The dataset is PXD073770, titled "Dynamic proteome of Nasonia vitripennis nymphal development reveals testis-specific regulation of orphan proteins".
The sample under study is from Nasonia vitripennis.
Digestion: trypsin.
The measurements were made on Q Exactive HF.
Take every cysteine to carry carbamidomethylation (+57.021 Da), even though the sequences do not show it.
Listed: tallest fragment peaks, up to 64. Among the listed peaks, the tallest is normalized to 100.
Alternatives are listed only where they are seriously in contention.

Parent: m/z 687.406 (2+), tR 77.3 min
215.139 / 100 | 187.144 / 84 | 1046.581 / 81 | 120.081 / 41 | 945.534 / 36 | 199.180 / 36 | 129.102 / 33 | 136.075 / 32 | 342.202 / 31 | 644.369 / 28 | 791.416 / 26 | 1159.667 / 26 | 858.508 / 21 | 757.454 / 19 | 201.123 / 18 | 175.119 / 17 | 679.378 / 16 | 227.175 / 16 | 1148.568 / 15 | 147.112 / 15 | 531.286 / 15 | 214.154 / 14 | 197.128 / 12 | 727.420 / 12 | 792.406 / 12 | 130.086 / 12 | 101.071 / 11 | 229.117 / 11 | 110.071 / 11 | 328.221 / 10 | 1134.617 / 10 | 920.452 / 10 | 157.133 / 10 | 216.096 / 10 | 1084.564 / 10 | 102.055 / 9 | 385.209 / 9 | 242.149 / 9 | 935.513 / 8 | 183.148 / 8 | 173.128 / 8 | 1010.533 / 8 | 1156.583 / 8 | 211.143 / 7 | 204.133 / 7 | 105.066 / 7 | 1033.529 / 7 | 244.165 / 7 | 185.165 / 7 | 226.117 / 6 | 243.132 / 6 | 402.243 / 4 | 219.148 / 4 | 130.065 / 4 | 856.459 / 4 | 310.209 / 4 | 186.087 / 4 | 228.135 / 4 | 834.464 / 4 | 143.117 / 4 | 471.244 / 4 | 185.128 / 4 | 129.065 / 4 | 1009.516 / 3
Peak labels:
y1: 175.119
y3: 402.243
y4: 531.286
y5: 644.369
y6: 757.454
y7: 858.508
y8: 945.534
y9: 1046.581
y10: 1159.667
b2: 215.139
b3: 328.221
b2-H2O: 197.128
b3-H2O: 310.209
a2: 187.144
int NI: 228.135
int IE: 243.132
imm(E): 102.055
Sequence: TLITSTIIENIR (prob. 0.99)
Modified residues: none
Formula: C60H108N16O20
Theoretical neutral mass: 1372.7926 Da
Bonds covered: 9 of 11
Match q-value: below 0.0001
Observed mass: 1372.797 Da
Order taken from the database: T1-L2, N10-I11
Probably co-isolated: LLDIEPM[Oxidation]MGVLK (2+, m/z 687.87): y1 147.112, b2 227.175, b3 342.202, y7 791.416, y8 920.452, y10 1148.568